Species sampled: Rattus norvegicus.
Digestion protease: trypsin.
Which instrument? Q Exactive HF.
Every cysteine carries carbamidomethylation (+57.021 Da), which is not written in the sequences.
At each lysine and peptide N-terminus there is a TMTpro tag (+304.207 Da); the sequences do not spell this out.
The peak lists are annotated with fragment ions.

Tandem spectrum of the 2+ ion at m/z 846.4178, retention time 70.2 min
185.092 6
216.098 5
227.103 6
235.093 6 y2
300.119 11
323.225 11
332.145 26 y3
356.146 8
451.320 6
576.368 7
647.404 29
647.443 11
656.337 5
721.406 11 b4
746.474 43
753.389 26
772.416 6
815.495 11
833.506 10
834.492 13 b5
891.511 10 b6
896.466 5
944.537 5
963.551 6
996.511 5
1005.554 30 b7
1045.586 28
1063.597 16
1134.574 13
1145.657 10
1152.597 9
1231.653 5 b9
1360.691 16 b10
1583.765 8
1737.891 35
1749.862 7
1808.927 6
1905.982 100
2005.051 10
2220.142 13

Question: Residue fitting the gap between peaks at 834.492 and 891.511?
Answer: The gap amounts to 57.019; the matching residue is glycine (G) at residue mass 57.021.

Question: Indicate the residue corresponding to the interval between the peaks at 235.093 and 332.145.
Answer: Delta = 97.052; match: proline (P) (residue mass 97.053).

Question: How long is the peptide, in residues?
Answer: 13 residues in total.

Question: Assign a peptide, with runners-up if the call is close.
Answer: ESTVLGNPEEPSE
Reliability: 0.99

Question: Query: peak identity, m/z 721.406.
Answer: The peak at m/z 721.406 belongs to b4, i.e. the first 4 residues (ESTV), charge 1+.